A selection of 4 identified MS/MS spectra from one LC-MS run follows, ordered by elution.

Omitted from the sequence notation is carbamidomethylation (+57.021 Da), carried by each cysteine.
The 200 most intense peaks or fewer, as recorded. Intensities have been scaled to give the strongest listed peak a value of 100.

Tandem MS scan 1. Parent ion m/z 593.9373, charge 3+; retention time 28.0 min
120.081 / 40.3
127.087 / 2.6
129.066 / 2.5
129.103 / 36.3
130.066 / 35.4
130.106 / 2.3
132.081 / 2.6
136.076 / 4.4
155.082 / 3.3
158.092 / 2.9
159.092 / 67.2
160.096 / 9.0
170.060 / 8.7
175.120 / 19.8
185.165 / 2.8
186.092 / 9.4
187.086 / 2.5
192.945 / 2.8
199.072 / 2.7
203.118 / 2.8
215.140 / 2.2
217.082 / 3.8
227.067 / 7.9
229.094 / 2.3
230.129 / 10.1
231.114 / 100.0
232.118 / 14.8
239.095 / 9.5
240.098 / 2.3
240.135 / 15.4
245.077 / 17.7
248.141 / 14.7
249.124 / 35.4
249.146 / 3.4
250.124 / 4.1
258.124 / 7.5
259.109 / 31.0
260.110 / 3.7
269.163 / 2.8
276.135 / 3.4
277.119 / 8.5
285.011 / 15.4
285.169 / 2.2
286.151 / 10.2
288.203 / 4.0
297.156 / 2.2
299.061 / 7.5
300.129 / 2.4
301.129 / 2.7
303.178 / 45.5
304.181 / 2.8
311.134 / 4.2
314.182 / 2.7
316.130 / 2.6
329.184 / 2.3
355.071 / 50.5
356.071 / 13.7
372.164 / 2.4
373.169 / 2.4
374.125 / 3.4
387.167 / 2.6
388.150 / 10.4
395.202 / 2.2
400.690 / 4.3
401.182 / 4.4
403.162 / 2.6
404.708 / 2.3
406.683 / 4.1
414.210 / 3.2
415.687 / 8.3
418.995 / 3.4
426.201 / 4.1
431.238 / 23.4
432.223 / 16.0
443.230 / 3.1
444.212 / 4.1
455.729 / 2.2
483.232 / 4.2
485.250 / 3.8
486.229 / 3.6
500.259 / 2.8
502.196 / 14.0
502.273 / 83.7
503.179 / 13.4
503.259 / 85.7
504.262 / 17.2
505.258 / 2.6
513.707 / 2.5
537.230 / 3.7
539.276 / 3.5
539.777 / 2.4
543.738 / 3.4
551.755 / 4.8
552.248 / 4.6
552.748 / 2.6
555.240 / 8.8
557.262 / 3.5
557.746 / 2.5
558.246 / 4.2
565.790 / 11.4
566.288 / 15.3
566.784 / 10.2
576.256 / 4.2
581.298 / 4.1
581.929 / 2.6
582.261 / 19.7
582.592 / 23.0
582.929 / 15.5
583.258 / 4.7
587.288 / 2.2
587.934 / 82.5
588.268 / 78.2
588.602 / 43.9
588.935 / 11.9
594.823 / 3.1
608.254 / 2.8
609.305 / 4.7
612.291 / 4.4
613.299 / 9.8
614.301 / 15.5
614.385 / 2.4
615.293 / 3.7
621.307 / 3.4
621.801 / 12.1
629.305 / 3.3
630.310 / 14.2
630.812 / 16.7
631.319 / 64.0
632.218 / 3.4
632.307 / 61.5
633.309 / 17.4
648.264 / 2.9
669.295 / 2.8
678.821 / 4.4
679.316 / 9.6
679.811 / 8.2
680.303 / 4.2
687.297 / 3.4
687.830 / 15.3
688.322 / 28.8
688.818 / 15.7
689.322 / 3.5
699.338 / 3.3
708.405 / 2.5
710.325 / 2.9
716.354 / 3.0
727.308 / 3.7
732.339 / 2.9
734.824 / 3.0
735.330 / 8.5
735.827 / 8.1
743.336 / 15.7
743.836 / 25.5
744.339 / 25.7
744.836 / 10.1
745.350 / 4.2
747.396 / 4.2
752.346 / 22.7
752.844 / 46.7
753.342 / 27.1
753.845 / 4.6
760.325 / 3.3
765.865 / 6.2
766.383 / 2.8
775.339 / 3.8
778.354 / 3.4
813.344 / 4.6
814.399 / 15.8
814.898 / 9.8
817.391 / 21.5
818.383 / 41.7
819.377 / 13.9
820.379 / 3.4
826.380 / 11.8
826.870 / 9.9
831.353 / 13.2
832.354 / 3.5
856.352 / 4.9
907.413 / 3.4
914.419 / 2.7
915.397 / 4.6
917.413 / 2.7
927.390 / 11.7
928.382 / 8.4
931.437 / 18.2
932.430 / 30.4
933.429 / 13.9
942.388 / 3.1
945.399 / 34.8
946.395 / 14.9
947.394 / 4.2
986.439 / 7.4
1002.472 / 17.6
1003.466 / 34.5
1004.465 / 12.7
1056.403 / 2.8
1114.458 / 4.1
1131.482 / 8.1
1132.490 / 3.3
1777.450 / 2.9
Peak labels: 175.120 is y1+; 303.178 is y2+; 432.223 is y3+; 503.259 is y4+; 632.307 is y5+; 818.383 is y6+; 932.430 is y7+; 1003.466 is y8+; 566.288 is y9++; 630.812 is y10++; 688.322 is y11++; 752.844 is y12++; 826.380 is y13++; 276.135 is b2+; 158.092 is y1-NH3+; 285.169 is y2-H2O+; 286.151 is y2-NH3+; 414.210 is y3-H2O+; 485.250 is y4-H2O+; 486.229 is y4-NH3+; 614.301 is y5-H2O+; 400.690 is y6-H2O++; 401.182 is y6-NH3++; 914.419 is y7-H2O+; 915.397 is y7-NH3+; 986.439 is y8-NH3+; 621.801 is y10-H2O++; 679.316 is y11-H2O++; 743.836 is y12-H2O++; 744.339 is y12-NH3++; 258.124 is b2-H2O+; 259.109 is b2-NH3+; 387.167 is b3-H2O+; 388.150 is b3-NH3+; 502.196 is b4-H2O+; 503.179 is b4-NH3+; 632.218 is b5-NH3+; 760.325 is b6-NH3+; 831.353 is b7-NH3+; 415.687 is b7-H2O++; 945.399 is b8-NH3+; 1131.482 is b9-NH3+; 248.141 is a2+; 587.934 is precursor-H2O+++; 217.082 is int ED-CO; 227.067 is int ED-H2O; 245.077 is int ED; 249.124 is int FE-CO; 277.119 is int FE; 316.130 is int WE; 329.184 is int EKA; 374.125 is int EDE; 443.230 is int EKAN; 444.212 is int DEKA; 120.081 is immonium F; 159.092 is immonium W; 160.096 is immonium W isotope; 249.146 is a2+ isotope; 260.110 is b2-NH3+ isotope; 304.181 is y2+ isotope; 504.262 is y4+ isotope; 588.268 is precursor-H2O+++ isotope; 588.602 is precursor-H2O+++ 2nd isotope; 588.935 is precursor-H2O+++ 3rd isotope; 633.309 is y5+ isotope; 688.818 is y11++ isotope; 689.322 is y11++ 2nd isotope; 744.836 is y12-NH3++ isotope; 753.342 is y12++ isotope; 753.845 is y12++ 2nd isotope; 832.354 is b7-NH3+ isotope; 933.429 is y7+ isotope; 946.395 is b8-NH3+ isotope; 947.394 is b8-NH3+ 2nd isotope; 1004.465 is y8+ isotope; 1132.490 is b9-NH3+ isotope
Putative peptide: QFEDEKANWEAQ(deam)QR
Estimated probability: 95%
Runners-up: none in contention
Theoretical neutral mass: 1778.7860 Da; Bonds covered: 13 of 13; Source protein: Septin-7 (SEPTIN7, Q16181); Neutral mass: 1778.790 Da

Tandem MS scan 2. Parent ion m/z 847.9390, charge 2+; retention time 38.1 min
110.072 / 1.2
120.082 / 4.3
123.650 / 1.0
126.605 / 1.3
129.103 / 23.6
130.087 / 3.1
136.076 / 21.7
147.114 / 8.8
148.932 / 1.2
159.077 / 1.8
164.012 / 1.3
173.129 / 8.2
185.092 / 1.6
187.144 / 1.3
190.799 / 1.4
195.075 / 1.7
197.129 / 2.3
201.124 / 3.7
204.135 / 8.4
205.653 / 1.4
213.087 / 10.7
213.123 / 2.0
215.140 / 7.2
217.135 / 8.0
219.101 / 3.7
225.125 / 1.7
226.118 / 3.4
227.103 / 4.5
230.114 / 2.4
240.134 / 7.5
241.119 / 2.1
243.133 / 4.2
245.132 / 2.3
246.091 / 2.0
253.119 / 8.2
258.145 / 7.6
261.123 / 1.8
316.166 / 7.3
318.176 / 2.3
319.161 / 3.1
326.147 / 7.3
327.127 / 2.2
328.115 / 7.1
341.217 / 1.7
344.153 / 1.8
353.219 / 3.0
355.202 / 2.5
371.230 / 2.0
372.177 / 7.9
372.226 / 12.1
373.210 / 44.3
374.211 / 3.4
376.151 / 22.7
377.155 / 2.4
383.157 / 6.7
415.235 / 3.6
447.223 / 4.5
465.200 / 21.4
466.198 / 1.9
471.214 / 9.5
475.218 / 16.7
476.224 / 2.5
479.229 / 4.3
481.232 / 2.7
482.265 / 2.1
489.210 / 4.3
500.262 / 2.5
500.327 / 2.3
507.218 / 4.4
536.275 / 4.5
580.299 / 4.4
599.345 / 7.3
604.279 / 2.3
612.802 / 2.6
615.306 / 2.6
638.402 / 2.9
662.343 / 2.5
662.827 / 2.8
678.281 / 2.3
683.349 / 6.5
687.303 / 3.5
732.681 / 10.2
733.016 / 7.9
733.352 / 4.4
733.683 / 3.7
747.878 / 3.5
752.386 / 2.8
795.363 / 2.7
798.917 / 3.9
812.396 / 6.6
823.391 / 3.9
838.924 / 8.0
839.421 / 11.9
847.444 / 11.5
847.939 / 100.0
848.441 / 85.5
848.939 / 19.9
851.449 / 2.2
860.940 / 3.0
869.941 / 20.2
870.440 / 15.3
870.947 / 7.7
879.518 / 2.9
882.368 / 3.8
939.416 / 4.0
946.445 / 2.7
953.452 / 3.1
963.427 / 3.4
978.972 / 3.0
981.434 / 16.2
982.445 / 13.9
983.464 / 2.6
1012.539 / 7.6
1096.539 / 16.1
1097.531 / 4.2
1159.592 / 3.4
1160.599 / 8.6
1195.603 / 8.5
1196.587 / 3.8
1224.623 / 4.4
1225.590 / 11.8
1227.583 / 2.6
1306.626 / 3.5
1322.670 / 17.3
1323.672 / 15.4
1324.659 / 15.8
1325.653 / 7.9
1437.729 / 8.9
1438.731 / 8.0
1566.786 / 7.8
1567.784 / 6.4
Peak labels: 147.114 is y1+; 373.210 is y3+; 536.275 is y4+; 683.349 is y5+; 812.396 is y6+; 1096.539 is y9+; 1195.603 is y10+; 1324.659 is y11+; 662.827 is y11++; 1437.729 is y12+; 1566.786 is y13+; 258.145 is b2+; 371.230 is b3+; 599.345 is b5+; 1012.539 is b9+; 1159.592 is b10+; 580.299 is b10++; 1322.670 is b11+; 129.103 is y1-H2O+; 130.087 is y1-NH3+; 355.202 is y3-H2O+; 795.363 is y6-NH3+; 1306.626 is y11-H2O+; 240.134 is b2-H2O+; 241.119 is b2-NH3+; 353.219 is b3-H2O+; 482.265 is b4-H2O+; 752.386 is b7-H2O+; 838.924 is precursor-H2O++; 839.421 is precursor-NH3++; 847.939 is precursor++; 372.177 is int ELE; 447.223 is int GIEF; 120.082 is immonium F; 136.076 is immonium Y; 374.211 is y3+ isotope; 848.441 is precursor++ isotope; 848.939 is precursor++ 2nd isotope; 1323.672 is b11+ isotope; 1325.653 is y11+ isotope; 1438.731 is y12+ isotope; 1567.784 is y13+ isotope
Putative peptide: KELEVNGIEFYPQ(deam)K
Estimated probability: 99%
Runners-up: none in contention
Theoretical neutral mass: 1693.8563 Da; Bonds covered: 10 of 13; Source protein: Neuronal-specific septin-3 (SEPTIN3, Q9UH03); Neutral mass: 1693.863 Da

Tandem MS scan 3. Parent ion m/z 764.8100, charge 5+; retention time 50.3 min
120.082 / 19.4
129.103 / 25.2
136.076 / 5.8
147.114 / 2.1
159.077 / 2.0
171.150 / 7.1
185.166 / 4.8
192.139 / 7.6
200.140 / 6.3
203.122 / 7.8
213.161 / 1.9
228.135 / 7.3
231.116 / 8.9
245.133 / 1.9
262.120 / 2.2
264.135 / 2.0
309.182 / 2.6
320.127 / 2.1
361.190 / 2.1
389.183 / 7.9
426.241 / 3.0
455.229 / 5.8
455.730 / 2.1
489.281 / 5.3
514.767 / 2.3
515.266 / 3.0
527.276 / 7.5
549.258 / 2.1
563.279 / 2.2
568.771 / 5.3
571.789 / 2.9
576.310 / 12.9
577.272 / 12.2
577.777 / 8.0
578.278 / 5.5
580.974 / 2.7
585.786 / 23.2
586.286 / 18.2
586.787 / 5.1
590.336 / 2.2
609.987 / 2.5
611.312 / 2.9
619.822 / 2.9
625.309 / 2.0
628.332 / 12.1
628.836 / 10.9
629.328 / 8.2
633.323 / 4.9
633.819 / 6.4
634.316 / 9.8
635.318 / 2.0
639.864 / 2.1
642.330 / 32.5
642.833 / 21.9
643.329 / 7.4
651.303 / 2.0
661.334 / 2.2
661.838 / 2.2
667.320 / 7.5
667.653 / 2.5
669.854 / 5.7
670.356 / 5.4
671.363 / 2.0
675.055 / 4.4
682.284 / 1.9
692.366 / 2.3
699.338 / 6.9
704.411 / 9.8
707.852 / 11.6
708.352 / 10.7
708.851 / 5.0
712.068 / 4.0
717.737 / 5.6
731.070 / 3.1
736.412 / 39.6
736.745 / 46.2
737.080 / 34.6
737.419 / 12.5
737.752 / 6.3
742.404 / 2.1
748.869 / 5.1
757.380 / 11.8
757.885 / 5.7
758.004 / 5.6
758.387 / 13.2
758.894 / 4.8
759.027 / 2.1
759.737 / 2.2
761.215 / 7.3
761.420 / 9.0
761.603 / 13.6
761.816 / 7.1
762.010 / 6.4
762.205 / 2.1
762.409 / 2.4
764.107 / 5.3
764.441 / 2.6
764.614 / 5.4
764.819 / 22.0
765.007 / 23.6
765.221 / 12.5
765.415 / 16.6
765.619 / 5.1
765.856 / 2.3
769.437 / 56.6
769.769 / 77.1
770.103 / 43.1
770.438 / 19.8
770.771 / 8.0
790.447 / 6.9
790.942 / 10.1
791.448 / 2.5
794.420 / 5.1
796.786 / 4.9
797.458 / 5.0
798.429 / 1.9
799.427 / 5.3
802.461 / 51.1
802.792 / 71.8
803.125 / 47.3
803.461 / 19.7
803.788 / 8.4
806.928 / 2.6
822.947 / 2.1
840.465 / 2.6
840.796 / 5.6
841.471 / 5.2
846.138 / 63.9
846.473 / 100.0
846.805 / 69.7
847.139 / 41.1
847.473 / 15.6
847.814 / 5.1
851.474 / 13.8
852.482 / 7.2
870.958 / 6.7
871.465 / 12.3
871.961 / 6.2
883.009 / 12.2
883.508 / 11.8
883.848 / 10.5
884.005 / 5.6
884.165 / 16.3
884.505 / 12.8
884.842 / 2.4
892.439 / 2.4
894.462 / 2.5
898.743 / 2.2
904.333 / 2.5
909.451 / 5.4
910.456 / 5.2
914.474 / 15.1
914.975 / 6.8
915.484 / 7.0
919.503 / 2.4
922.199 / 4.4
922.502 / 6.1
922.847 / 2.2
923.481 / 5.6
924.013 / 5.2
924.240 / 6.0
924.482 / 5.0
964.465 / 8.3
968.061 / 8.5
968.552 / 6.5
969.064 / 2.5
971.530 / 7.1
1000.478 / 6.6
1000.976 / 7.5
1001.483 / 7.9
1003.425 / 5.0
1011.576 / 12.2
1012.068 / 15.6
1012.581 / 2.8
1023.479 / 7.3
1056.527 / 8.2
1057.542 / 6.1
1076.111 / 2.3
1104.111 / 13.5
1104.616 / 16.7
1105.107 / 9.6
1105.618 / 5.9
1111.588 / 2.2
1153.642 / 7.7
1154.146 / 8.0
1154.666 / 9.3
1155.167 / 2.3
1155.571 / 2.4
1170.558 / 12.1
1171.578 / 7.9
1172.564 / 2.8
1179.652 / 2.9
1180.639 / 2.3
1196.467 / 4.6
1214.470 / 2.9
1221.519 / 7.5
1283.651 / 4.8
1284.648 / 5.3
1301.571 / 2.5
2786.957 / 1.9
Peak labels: 576.310 is y5+; 704.411 is y6+; 851.474 is y7+; 426.241 is y7++; 1179.652 is y10+; 639.864 is y11++; 790.447 is y14++; 883.009 is y16++; 968.061 is y18++; 1011.576 is y19++; 1104.111 is y21++; 736.412 is y21+++; 1153.642 is y22++; 769.437 is y22+++; 802.461 is y23+++; 846.138 is y24+++; 361.190 is b3+; 489.281 is b4+; 590.336 is b5+; 794.420 is b7+; 909.451 is b8+; 455.229 is b8++; 1056.527 is b9+; 1170.558 is b10+; 585.786 is b10++; 1283.651 is b11+; 642.330 is b11++; 707.852 is b12++; 757.380 is b13++; 806.928 is b14++; 892.439 is b8-NH3+; 577.272 is b10-NH3++; 633.323 is b11-H2O++; 633.819 is b11-NH3++; 699.338 is b12-NH3++; 748.869 is b13-NH3++; 1111.588 is b21-H2O++; 1155.571 is b22-NH3++; 761.215 is precursor-NH3^5; 764.614 is precursor^5; 159.077 is int TG; 185.166 is int LV-CO; 200.140 is int NI-CO; 203.122 is int MV-CO; 213.161 is int LV; 228.135 is int NI; 231.116 is int MV; 245.133 is int IM; 262.120 is int FN; 320.127 is int GFD; 120.082 is immonium F; 455.730 is b8++ isotope; 577.777 is b10-NH3++ isotope; 578.278 is b10-NH3++ 2nd isotope; 586.286 is b10++ isotope; 586.787 is b10++ 2nd isotope; 634.316 is b11-NH3++ isotope; 642.833 is b11++ isotope; 643.329 is b11++ 2nd isotope; 708.352 is b12++ isotope; 708.851 is b12++ 2nd isotope; 736.745 is y21+++ isotope; 737.080 is y21+++ 2nd isotope; 737.419 is y21+++ 3rd isotope; 757.885 is b13++ isotope; 761.420 is precursor-NH3^5 isotope; 764.819 is precursor^5 isotope; 769.769 is y22+++ isotope; 770.103 is y22+++ 2nd isotope; 770.438 is y22+++ 3rd isotope; 790.942 is y14++ isotope; 791.448 is y14++ 2nd isotope; 802.792 is y23+++ isotope; 803.125 is y23+++ 2nd isotope; 803.461 is y23+++ 3rd isotope; 846.473 is y24+++ isotope; 846.805 is y24+++ 2nd isotope; 847.139 is y24+++ 3rd isotope; 852.482 is y7+ isotope; 883.508 is y16++ isotope; 884.005 is y16++ 2nd isotope; 910.456 is b8+ isotope; 1104.616 is y21++ isotope; 1154.146 is y22++ isotope; 1284.648 is b11+ isotope
Putative peptide: KTMKTGFDFNIMVVGQSGLGKSTLVNTLFKSQVSR via the M+1 peak
Estimated probability: 85%
Runners-up: none in contention
Theoretical neutral mass: 3818.0223 Da; Bonds covered: 20 of 34; Source protein: Neuronal-specific septin-3 (SEPTIN3, Q9UH03); Neutral mass: 3819.014 Da (M+1 peak)

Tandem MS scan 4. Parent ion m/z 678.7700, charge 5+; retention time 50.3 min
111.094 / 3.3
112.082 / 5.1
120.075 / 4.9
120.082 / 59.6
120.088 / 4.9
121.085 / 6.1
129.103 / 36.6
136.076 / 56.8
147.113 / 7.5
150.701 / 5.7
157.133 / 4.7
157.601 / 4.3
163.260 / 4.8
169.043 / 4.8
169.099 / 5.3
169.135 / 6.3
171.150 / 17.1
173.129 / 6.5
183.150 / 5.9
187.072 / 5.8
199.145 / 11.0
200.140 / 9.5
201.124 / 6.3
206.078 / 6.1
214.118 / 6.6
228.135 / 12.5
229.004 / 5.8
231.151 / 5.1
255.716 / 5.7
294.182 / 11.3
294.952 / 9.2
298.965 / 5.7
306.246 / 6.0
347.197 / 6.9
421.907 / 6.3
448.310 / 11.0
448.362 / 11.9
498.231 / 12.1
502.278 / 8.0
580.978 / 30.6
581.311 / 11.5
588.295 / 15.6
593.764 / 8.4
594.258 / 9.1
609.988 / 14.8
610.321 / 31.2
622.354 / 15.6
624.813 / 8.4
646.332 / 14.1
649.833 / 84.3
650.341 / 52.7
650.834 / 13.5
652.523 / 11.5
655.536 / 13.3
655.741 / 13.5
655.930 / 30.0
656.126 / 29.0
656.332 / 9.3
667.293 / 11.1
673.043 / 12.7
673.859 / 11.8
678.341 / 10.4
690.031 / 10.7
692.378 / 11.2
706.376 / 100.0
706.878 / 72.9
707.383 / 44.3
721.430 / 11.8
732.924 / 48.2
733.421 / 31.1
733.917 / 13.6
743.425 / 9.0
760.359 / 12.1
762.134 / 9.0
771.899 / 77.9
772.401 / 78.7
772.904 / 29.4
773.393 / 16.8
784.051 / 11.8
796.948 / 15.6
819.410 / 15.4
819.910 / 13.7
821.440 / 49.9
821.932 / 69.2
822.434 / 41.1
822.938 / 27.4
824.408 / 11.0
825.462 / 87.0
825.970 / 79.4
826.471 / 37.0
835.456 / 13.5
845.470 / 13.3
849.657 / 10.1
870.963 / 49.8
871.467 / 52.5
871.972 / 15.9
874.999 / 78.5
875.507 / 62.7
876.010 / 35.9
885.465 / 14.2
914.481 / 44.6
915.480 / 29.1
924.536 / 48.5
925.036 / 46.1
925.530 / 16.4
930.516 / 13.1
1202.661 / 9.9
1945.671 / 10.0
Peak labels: 147.113 is y1+; 294.182 is y2+; 622.354 is y5+; 721.430 is y6+; 732.924 is y14++; 796.948 is y15++; 825.462 is y16++; 874.999 is y17++; 924.536 is y18++; 129.103 is b2++; 120.088 is b3+++; 649.833 is b11++; 706.376 is b12++; 771.899 is b13++; 821.440 is b14++; 870.963 is b15++; 580.978 is b15+++; 171.150 is int VV-CO; 199.145 is int VV; 200.140 is int NI-CO; 214.118 is int VN; 228.135 is int NI; 120.082 is immonium F; 121.085 is immonium F isotope; 581.311 is b15+++ isotope; 706.878 is b12++ isotope; 707.383 is b12++ 2nd isotope; 733.421 is y14++ isotope; 733.917 is y14++ 2nd isotope; 772.401 is b13++ isotope; 772.904 is b13++ 2nd isotope; 825.970 is y16++ isotope; 826.471 is y16++ 2nd isotope; 871.467 is b15++ isotope; 871.972 is b15++ 2nd isotope; 875.507 is y17++ isotope; 876.010 is y17++ 2nd isotope; 925.036 is y18++ isotope; 925.530 is y18++ 2nd isotope
Putative peptide: KKTMKTGFDFNIMVVGQSGLGKSTLVNTLFK
Estimated probability: 90%
Runners-up: none in contention
Theoretical neutral mass: 3388.8251 Da; Bonds covered: 13 of 30; Source protein: Neuronal-specific septin-3 (SEPTIN3, Q9UH03); Neutral mass: 3388.814 Da

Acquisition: organism=Homo sapiens. The peptides result from digestion with trypsin. Frag. method: HCD.